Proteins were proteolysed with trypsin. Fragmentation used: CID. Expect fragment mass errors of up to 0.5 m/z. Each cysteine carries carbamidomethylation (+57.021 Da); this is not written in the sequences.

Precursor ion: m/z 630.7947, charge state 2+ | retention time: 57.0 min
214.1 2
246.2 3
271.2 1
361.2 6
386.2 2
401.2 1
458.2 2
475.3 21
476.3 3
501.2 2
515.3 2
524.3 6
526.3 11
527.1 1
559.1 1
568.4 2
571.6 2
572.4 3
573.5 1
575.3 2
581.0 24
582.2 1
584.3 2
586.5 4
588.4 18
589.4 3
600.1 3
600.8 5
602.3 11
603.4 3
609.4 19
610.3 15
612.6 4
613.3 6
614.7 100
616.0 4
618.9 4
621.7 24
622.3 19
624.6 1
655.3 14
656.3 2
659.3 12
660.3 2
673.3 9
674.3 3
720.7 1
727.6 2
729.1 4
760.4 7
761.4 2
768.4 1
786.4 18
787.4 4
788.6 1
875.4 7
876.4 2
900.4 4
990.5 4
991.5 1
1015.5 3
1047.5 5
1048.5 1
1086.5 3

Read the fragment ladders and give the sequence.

The precursor m/z of 630.7947 at charge 2+ translates to a neutral mass of 1259.575 Da.

In the y series, reading runs from the C-terminus and begins at water plus a proton (19.018):
y2 246.2: +227.2 = a gap that may be A + R, or K/Q + V, or L/I + N (this step gives no order)
y3 361.2: +115.0 = D
y4 475.3: +114.1 = N
y5 588.4: +113.1 = L/I
y6 659.3: +70.9 = A
y7 760.4: +101.1 = T
y8 875.4: +115.0 = D
y9 990.5: +115.1 = D
y10 1047.5: +57.0 = G
From the last y ion to the intact peptide (MH+): 213.1 = a gap that may be G + R, or N + V (this step gives no order)

b series, read from the N-terminus, beginning at a proton (1.007):
b 386.2: +385.2 = a gap that this step does not resolve
b 501.2: +115.0 = D
b 602.3: +101.1 = T
b 673.3: +71.0 = A
b 786.4: +113.1 = L/I
b 900.4: +114.0 = N
b 1015.5: +115.1 = D
b 1086.5: +71.0 = A
Whole peptide (MH+, less water) minus the last b ion: 156.1 = R

The steps fix [213.1 Da]GDDTALNDAR, where a mass stands for residues that they leave open. L stands for leucine or isoleucine, which have the same mass.

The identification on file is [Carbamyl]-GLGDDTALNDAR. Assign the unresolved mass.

The gap of 213.1 is [Carbamyl]-GL, calculated 213.111.
Peptide mass: 1259.574 Da (calculated).

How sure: very likely
Labelled peaks: y_2 at 246.2, y_3 at 361.2, y_4 at 475.3, y_5 at 588.4, y_6 at 659.3, y_7 at 760.4, y_8 at 875.4, y_9 at 990.5, y_10 at 1047.5, y_10 2+ at 524.3, y_11 2+ at 581.0, b_4 at 386.2, b_5 at 501.2, b_6 at 602.3, b_7 at 673.3, b_8 at 786.4, b_9 at 900.4, b_10 at 1015.5, b_11 at 1086.5, y_4-NH3 at 458.2, b_6-H2O at 584.3, b_7-H2O at 655.3, b_8-H2O at 768.4, prec-H2O 2+ at 621.7, y_4 13C at 476.3, y_5 13C at 589.4, b_6 13C at 603.4, y_6 13C at 660.3, b_7 13C at 674.3, y_7 13C at 761.4, b_8 13C at 787.4, y_8 13C at 876.4, y_9 13C at 991.5, y_10 13C at 1048.5